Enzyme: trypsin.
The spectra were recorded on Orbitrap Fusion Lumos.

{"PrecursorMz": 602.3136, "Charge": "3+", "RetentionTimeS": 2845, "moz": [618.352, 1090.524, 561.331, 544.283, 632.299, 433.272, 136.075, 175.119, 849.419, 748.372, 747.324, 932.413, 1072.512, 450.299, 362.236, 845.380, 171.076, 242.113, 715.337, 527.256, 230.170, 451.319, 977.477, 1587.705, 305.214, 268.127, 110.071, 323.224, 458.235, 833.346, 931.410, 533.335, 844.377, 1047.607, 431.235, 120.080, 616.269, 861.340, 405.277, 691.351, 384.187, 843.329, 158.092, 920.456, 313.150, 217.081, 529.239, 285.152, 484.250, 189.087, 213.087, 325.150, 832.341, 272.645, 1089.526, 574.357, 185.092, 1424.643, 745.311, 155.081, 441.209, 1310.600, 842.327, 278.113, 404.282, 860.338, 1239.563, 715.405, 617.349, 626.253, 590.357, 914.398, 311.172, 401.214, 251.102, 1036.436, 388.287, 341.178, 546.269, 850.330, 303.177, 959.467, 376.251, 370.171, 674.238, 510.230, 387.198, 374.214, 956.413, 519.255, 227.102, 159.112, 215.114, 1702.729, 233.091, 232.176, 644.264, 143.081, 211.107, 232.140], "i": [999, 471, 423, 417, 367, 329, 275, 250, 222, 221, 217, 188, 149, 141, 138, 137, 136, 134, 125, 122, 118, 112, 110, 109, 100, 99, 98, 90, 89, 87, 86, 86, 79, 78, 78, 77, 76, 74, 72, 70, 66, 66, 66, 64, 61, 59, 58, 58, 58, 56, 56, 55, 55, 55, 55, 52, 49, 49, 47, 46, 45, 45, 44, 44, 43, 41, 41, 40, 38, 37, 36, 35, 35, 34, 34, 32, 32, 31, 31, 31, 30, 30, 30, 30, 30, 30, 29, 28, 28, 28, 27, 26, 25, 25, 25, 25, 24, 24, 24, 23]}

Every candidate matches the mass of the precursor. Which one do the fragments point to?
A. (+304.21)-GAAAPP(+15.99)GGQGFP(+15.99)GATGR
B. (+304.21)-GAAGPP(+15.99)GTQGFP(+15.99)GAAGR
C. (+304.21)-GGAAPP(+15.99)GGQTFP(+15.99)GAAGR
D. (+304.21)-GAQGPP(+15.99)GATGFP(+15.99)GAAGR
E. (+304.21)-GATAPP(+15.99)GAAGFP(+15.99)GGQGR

(+304.21)-GAQGPP(+15.99)GATGFP(+15.99)GAAGR, labeled D. Counting the matched b and y ions gives 4 for A, 13 for B, 12 for C, 18 for D and 4 for E.

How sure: highly likely
Fragment ions: F immonium at 120.080; int(AA) at 143.081; int(GP) at 155.081; y(1)-NH3 at 158.092; int(P(+15.99)G) at 171.076; y(1) at 175.119; int(PP(+15.99)) at 211.107; y(2)-NH3 at 215.114; y(2) at 232.140; int(P(+15.99)GA) at 242.113; int(GPP(+15.99)) at 268.127; y(6)++ at 272.645; y(3) at 303.177; cleaved tag at 305.214; int(P(+15.99)GAA) at 313.150; int(GPP(+15.99)G) at 325.150; b(1) at 362.236; int(P(+15.99)GAAG) at 370.171; y(4) at 374.214; a(2) at 405.277; y(5) at 431.235; b(2) at 433.272; y(6)-NH3 at 527.256; a(3) at 533.335; y(6) at 544.283; b(3) at 561.331; a(4) at 590.357; b(4) at 618.352; y(7) at 691.351; b(5) at 715.405; y(8) at 748.372; y(9) at 849.419; y(10) at 920.456; y(11)-H2O at 959.467; y(11) at 977.477; y(12)-H2O at 1072.512; y(12) at 1090.524